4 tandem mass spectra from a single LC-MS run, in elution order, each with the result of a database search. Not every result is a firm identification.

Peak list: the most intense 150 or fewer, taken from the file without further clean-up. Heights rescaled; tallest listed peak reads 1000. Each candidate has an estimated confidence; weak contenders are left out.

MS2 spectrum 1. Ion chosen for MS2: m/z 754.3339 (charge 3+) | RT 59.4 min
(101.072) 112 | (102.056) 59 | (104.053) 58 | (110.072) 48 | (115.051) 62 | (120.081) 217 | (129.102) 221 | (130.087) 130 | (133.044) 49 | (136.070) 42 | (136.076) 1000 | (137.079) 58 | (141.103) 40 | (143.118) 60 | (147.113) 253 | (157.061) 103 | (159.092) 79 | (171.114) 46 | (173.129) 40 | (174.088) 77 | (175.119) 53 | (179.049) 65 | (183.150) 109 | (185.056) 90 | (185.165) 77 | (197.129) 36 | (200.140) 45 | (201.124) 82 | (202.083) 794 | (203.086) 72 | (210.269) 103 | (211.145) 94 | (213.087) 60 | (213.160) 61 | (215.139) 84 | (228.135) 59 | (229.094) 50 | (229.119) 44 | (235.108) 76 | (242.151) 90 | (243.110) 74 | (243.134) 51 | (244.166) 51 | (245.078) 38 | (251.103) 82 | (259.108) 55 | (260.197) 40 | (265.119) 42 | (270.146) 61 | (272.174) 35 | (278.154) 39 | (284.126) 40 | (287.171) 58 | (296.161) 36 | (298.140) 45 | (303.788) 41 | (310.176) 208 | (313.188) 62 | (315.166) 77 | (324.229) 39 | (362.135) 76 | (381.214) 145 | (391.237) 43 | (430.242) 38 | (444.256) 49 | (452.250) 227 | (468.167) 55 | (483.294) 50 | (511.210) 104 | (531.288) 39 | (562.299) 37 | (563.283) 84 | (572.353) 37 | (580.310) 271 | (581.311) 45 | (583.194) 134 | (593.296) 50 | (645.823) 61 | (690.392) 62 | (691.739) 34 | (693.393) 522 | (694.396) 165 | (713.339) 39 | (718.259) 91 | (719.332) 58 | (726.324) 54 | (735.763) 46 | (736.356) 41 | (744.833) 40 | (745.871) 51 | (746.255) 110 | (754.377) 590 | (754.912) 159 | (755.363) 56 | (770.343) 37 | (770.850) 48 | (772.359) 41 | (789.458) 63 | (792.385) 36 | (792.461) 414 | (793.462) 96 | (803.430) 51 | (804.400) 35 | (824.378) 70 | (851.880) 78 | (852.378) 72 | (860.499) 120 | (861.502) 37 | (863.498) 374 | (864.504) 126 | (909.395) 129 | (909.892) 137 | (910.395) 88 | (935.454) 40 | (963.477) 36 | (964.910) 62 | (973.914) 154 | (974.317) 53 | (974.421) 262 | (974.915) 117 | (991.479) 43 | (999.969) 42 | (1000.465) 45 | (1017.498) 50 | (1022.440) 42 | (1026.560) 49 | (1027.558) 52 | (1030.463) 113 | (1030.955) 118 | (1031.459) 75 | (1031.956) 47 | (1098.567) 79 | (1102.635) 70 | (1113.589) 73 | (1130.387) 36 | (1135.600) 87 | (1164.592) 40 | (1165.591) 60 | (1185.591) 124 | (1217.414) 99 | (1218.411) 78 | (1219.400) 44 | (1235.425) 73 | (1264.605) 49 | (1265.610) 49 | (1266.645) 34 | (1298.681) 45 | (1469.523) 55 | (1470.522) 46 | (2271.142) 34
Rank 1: SNIEDYDDSSSYAVLQAAYK and a sodium ion in place of a proton (+21.982 Da), position not fixed by the fragments (90%)
Peaks accounted for:
ion	m/z
immonium Q	101.072
immonium E	102.056
y1-H2O	129.102
y1-NH3	130.087
immonium Y	136.076
immonium Y 13C	137.079
internal AV-CO	143.118
y1	147.113
internal AV	171.114
a2	174.088
b2-NH3	185.056
internal VL-CO	185.165
internal NI-CO	200.140
b2	202.083
b2 13C	203.086
internal VL	213.160
internal IE-CO	215.139
internal NI	228.135
internal YA	235.108
internal LQ	242.151
internal IE	243.134
internal ED	245.078
internal SY	251.103
a3	287.171
b3-NH3	298.140
y2	310.176
internal LQA	313.188
b3	315.166
y3	381.214
y4	452.250
y5-NH3	563.283
y5	580.310
y5 13C	581.311
y6	693.393
y6 13C	694.396
y14 2+	770.343
y14 2+ 13C	770.850
y7	792.461
y7 13C	793.462
y15 2+	851.880
y15 2+ 13C	852.378
y8	863.498
y8 13C	864.504
y16 2+	909.395
y16 2+ 13C	909.892
y16 2+ 13C2	910.395
y17-H2O 2+	964.910
y17 2+	973.914
y17 2+ 13C	974.421
y17 2+ 13C2	974.915
y9	1026.560
y9 13C	1027.558
y18 2+	1030.463
y10	1113.589
b10-H2O	1130.387
b11-H2O	1217.414
b11-H2O 13C	1218.411
b11	1235.425
b13	1469.523
b13 13C	1470.522

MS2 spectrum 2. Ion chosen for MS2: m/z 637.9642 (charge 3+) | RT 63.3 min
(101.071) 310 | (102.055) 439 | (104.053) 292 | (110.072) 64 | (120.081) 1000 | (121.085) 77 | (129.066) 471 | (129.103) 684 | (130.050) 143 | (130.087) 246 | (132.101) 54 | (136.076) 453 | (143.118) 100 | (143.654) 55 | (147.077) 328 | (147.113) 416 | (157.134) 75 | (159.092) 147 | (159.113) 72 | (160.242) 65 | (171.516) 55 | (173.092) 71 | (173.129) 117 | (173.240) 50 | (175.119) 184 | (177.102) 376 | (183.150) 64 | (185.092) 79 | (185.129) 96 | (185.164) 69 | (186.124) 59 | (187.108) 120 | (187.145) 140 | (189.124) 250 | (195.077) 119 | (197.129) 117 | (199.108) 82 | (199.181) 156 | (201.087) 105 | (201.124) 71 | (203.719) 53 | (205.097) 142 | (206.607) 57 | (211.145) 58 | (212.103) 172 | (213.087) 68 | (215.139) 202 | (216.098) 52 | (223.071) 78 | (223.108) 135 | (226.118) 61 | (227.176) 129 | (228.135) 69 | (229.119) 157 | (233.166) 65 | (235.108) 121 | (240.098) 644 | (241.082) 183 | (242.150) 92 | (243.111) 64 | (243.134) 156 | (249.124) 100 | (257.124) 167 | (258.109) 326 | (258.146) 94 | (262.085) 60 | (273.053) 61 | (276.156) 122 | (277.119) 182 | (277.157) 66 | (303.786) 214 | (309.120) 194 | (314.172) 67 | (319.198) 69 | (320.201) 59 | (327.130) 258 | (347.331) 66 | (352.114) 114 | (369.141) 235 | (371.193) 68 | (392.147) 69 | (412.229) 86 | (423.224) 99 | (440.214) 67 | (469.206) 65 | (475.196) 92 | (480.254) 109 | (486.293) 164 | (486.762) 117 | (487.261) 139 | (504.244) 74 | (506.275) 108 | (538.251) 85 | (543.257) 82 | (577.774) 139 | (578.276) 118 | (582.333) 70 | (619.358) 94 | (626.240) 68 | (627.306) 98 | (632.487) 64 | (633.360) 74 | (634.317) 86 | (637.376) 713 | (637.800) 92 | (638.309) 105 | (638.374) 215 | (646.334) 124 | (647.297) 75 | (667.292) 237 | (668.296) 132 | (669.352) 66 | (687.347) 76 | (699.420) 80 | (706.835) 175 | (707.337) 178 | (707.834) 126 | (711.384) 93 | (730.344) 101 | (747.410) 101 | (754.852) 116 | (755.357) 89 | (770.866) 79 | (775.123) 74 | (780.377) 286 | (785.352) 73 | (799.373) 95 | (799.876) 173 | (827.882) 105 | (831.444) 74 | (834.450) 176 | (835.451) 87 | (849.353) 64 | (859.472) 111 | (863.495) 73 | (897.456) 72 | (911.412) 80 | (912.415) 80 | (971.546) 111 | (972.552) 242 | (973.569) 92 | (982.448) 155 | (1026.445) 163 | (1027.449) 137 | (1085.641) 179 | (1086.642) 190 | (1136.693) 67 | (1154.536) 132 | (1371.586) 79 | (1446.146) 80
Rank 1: EQEQELKDMLEDFEK isolated at M+1 (99%)
PTMs: none | Formula: C81H127N19O32S | Bonds covered: 11 of 14 | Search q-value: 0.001
Peaks accounted for:
ion	m/z
immonium Q	101.071
a1	102.055
immonium M	104.053
immonium F	120.081
immonium F 13C	121.085
y1-H2O	129.103
y1-NH3	130.087
y1	147.113
b2-H2O	240.098
b2-NH3	241.082
b2	258.109
y2-H2O	258.146
y2	276.156
b3-H2O	369.141
internal QEL	371.193
internal EDF	392.147
y3	423.224
y4	538.251
y9 2+	577.774
y9 2+ 13C	578.276
b5-H2O	626.240
y10 2+	634.317
y5	667.292
y5 13C	668.296
y6	780.377
y7	911.412
y7 13C	912.415
b8-H2O	982.448
y8	1026.445
y8 13C	1027.449
y9	1154.536

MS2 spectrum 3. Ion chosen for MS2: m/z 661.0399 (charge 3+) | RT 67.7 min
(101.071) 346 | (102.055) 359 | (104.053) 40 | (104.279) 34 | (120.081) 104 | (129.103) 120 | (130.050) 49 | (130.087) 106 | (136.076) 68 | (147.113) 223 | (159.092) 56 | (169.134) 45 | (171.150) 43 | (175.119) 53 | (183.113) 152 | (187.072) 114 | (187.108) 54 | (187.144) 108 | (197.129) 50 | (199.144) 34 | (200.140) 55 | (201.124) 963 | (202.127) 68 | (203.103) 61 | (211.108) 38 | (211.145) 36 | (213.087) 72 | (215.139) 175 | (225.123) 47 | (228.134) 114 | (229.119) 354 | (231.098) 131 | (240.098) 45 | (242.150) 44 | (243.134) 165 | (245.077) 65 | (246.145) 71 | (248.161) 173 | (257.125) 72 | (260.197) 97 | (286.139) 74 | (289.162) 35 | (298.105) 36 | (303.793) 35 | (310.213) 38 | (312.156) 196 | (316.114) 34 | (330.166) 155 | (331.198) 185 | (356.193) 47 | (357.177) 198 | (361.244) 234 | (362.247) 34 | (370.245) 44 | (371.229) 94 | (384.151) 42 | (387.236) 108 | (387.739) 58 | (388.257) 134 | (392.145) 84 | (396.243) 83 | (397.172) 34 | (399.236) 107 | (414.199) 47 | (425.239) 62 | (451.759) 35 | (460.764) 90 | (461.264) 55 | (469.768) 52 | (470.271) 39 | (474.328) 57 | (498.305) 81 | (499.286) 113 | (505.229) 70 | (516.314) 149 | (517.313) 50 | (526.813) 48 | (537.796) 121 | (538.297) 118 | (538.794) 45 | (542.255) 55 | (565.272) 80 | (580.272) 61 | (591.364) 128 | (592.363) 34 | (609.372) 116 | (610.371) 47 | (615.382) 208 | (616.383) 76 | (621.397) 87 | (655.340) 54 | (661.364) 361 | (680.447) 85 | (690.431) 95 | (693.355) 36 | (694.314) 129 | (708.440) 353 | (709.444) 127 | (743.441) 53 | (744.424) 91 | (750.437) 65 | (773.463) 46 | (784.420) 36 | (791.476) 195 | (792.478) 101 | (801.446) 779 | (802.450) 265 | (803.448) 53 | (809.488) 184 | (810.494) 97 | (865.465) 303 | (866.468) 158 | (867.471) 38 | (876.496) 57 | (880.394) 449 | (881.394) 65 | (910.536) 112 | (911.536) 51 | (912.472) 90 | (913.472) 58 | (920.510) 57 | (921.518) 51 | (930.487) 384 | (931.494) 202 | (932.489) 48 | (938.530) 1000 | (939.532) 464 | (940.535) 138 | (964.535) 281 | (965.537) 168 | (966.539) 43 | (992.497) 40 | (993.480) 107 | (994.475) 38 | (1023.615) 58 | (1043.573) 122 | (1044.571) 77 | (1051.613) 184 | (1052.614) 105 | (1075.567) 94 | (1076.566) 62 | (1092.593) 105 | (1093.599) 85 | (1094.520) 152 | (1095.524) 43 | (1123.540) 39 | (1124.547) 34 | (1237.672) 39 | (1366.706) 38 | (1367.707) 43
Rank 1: no confident match

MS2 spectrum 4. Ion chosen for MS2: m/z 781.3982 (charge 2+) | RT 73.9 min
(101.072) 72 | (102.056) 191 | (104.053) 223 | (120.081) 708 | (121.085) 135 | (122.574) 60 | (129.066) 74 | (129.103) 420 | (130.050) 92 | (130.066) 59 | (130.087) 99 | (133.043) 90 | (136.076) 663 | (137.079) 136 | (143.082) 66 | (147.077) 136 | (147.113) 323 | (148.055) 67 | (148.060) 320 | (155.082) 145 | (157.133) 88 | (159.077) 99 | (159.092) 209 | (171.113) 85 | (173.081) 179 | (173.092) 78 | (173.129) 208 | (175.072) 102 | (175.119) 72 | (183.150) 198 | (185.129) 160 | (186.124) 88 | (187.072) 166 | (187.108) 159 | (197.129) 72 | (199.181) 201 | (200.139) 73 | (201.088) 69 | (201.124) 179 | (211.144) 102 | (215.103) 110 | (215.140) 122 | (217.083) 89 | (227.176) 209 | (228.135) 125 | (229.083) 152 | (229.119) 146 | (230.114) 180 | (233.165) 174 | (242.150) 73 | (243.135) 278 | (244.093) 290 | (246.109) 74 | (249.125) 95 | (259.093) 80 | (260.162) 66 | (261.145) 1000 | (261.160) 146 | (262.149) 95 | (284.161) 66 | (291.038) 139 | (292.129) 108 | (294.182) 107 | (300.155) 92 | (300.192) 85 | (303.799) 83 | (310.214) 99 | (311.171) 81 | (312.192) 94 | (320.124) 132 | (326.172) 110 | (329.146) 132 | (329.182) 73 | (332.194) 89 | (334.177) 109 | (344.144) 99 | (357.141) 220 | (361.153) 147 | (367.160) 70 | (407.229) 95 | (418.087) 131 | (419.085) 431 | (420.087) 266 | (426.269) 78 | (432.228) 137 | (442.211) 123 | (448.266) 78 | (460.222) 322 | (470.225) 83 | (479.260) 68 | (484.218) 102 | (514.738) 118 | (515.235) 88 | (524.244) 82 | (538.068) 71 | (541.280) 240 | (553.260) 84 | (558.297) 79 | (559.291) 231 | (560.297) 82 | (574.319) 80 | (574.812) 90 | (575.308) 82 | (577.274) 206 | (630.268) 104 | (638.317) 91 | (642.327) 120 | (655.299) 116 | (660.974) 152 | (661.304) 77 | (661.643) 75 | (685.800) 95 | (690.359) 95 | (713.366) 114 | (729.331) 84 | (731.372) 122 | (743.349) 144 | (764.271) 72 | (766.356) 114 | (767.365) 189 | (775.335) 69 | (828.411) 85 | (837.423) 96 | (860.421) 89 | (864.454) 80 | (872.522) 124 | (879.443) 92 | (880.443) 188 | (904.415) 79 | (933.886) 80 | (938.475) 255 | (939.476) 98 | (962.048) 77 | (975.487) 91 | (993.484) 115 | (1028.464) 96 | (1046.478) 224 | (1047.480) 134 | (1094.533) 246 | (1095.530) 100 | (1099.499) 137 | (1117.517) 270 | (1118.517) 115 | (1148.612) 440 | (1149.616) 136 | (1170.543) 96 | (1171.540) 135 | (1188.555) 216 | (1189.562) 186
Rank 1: AGTMVVTAEEGAALLE (99%)
PTMs: none | Formula: C66H112N16O25S | Bonds covered: 12 of 15 | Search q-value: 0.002
Peaks accounted for:
ion	m/z
a2	101.072
immonium E	102.056
immonium M	104.053
b2	129.066
y1-H2O	130.050
y1	148.060
b3	230.114
y2-H2O	243.135
y2	261.145
y2 13C	262.149
internal VVT	300.192
internal EGAA	329.146
b4	361.153
a5	432.228
b5-H2O	442.211
b5	460.222
b6-H2O	541.280
b6	559.291
b6 13C	560.297
b7-H2O	642.327
b8-H2O	713.366
b8	731.372
b9	860.421
b11-H2O	1028.464
b11	1046.478
b11 13C	1047.480
b12-H2O	1099.499
b12	1117.517
b12 13C	1118.517
b13-H2O	1170.543
b13-H2O 13C	1171.540
b13	1188.555
b13 13C	1189.562

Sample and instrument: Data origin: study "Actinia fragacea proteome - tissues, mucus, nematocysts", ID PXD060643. Biological source: Actinia fragacea. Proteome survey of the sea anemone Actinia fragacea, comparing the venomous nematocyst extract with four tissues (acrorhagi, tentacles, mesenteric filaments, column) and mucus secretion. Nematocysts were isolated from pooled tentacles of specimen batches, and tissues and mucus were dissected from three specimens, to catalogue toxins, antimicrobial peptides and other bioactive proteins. Sample details: extract: SDT buffer protein extract, trypsin digest. For digestion, trypsin was used. The instrument was Q Exactive HF, and the fragmentation method was HCD.